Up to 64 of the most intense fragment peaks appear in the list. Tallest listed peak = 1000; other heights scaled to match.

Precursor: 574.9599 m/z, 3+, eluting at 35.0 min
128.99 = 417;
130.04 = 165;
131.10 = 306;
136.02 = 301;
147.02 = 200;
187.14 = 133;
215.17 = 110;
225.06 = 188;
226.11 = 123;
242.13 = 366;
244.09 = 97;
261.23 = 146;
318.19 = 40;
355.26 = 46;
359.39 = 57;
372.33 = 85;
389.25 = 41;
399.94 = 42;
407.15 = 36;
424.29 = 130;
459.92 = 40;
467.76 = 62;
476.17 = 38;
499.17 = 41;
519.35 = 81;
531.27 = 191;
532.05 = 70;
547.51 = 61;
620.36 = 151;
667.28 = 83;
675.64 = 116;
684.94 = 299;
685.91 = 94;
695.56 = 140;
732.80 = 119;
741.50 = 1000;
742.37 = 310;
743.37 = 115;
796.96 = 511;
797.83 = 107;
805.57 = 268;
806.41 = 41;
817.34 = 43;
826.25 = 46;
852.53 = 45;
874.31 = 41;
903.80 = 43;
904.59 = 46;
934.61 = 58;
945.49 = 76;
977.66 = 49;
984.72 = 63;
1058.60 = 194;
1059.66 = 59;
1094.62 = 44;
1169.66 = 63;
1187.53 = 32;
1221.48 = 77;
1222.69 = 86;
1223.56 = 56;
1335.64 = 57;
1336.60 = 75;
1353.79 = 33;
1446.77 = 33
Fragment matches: y1 +K 147.02 | y2 +N 261.23 | y2(2+) 131.10 | y3 +Y 424.29 | y10(2+) 620.36 | y11(2+) +E 684.94 | y13(2+) +QL 805.57 | b2 +LQ 242.13 | b3 +L 355.26 | y1-18 128.99 | y2-17 244.09 | y9-17 1094.62 | y9-18(2+) 547.51 | y10-17 1222.69 | b2-17 225.06 | y12-18(2+) or y12-17(2+) 732.80 | b6 or y12(2+) 741.50 | Imm-Y 136.02 | y10-17 isotope 1223.56
Candidates, best first: {"LQLEQERLSSDYNK": 0.99}
Calculated mass: 1721.8584 Da; Precursor error: -0.3 ppm; Intensity explained: 52%; Bonds covered: 7 of 13; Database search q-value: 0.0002; Order not shown by the fragments: Q5-D11

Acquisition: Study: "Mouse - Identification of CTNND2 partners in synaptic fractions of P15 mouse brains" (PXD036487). Material from Mus musculus was analysed. The study seeks binding partners of the synaptic protein CTNND2 (delta-catenin) in developing synapses. Synaptic membrane fractions from postnatal day 15 mouse brains were immunoprecipitated with an anti-CTNND2 antibody or control rabbit IgG, and the bound proteins were identified by LC-MS/MS. Sample conditions: strain: Swiss; material: brain synaptic membrane fraction; time: postnatal day 15. Digestion was done with trypsin. Instrument and fragmentation method: Orbitrap Fusion, HCD. MS2 resolution: low (0.5 m/z tolerance).